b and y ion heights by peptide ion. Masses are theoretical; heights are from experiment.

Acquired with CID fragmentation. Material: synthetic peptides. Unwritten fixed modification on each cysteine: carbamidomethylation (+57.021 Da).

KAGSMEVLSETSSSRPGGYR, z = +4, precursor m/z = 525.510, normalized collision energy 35
226.616: 10 = y4++
275.143: 20 = y5++
302.642: 20 = b6++
338.182: 20 = y2
344.193: 20 = b4
352.176: 30 = b7++
353.193: 30 = y6++
356.512: 50 = y10+++
396.709: 140 = y7++
399.527: 40 = y11+++
408.718: 140 = b8++
428.537: 100 = y12+++
440.225: 250 = y8++
452.225: 110 = y4
466.232: 120 = y13+++
475.233: 20 = b5
483.741: 230 = y9++
499.255: 60 = y14+++
516.755: 1000 = b10++
534.265: 300 = y10++
549.278: 110 = y5
549.938: 20 = b16+++
567.279: 90 = b11++
598.786: 170 = y11++
604.276: 80 = b6
610.795: 110 = b12++
614.960: 10 = y17+++
633.967: 300 = y18+++
642.302: 450 = y12++
654.311: 90 = b13++
657.646: 30 = y19+++
697.827: 40 = b14++
698.844: 110 = y13++
703.344: 190 = b7
705.379: 20 = y6
748.379: 20 = y14++
775.878: 30 = b15++
816.428: 80 = b8
903.460: 20 = b9
1032.503: 10 = b10

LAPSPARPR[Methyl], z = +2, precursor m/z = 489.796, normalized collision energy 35
185.128: 40 = b2
189.135: 40 = y1
286.187: 50 = y2
305.693: 120 = y5++
349.209: 10 = y6++
397.735: 1000 = y7++
433.254: 190 = y8++
442.288: 30 = y3
466.266: 40 = b5
513.326: 10 = y4
610.378: 90 = y5
693.404: 30 = b7
697.410: 40 = y6
790.457: 30 = b8
794.463: 80 = y7

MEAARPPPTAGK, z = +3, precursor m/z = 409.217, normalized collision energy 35
261.090: 200 = b2
280.136: 10 = b5++
332.127: 20 = b3
334.192: 20 = y7++
403.165: 40 = b4
447.761: 100 = y9++
483.280: 1000 = y10++
540.269: 20 = b11++
547.801: 590 = y11++
559.266: 10 = b5
667.377: 20 = y7

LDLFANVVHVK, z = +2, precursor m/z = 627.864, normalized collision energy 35
229.118: 110 = b2
246.181: 160 = y2
342.202: 270 = b3
348.214: 20 = y6++
383.240: 490 = y3
383.732: 110 = y7++
457.266: 100 = y8++
482.309: 440 = y4
489.271: 110 = b4
505.277: 90 = b9++
513.808: 690 = y9++
554.811: 40 = b10++
560.308: 130 = b5
571.322: 290 = y10++
581.377: 230 = y5
674.351: 60 = b6
695.420: 520 = y6
766.457: 1000 = y7
773.419: 160 = b7
872.488: 190 = b8
913.525: 710 = y8
1009.547: 290 = b9
1026.609: 170 = y9
1108.615: 220 = b10
1141.636: 20 = y10

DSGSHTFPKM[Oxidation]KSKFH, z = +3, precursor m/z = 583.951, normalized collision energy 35
203.066: 100 = b2
242.593: 50 = b5++
303.145: 150 = y2
397.205: 450 = y6++
415.177: 50 = b8++
431.240: 50 = y3
461.252: 100 = y7++
479.225: 100 = b9++
484.179: 200 = b5
509.779: 700 = y8++
518.272: 650 = y4
552.743: 500 = b10++
616.790: 200 = b11++
633.837: 400 = y10++
646.367: 300 = y5
660.306: 50 = b12++
702.366: 650 = y11++
724.354: 400 = b13++
732.295: 400 = b7
745.882: 200 = y12++
774.393: 1000 = y13++
793.403: 250 = y6
797.888: 900 = b14++
829.348: 50 = b8
957.442: 300 = b9